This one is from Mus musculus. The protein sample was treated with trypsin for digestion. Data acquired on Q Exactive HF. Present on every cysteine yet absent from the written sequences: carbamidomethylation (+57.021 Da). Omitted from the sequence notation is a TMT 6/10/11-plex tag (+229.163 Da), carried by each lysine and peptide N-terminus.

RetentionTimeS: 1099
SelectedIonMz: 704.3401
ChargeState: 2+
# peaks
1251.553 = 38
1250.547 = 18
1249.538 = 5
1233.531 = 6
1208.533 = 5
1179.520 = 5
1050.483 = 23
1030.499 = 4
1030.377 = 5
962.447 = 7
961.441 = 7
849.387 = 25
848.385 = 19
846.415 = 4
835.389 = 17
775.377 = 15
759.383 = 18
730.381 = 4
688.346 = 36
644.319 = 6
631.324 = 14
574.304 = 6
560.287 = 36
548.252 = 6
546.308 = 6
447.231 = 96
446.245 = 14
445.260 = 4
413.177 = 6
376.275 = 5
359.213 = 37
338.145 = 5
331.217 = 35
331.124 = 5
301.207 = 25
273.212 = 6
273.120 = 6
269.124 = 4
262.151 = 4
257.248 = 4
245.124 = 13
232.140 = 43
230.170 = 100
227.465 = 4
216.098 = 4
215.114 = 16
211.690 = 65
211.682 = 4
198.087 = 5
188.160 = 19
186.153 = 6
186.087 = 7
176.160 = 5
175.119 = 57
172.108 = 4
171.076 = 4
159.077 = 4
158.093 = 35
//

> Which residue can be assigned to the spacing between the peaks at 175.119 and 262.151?
With a residue mass of 87.032, serine (S) matches the gap of 87.032.

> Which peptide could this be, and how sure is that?
ASGDAGSADGQSR [0.99]

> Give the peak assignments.
intact tag = 230.17, y4+ = 447.23, y1+ = 175.12, b6+ = 688.35, b4+ = 560.29, y1-NH3+ = 158.09, b1+ = 301.21, y9+ = 848.39, b7+ = 775.38, b5+ = 631.32, y2-NH3+ = 245.12, b9+ isotope = 962.45, b9+ = 961.44, a1+ = 273.21, internal GQS = 273.12, internal SGDA = 331.12, internal AGS-H2O = 198.09, b3+ = 445.26, b8+ = 846.42, internal AGS = 216.10, y2+ = 262.15

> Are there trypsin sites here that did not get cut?
No, none.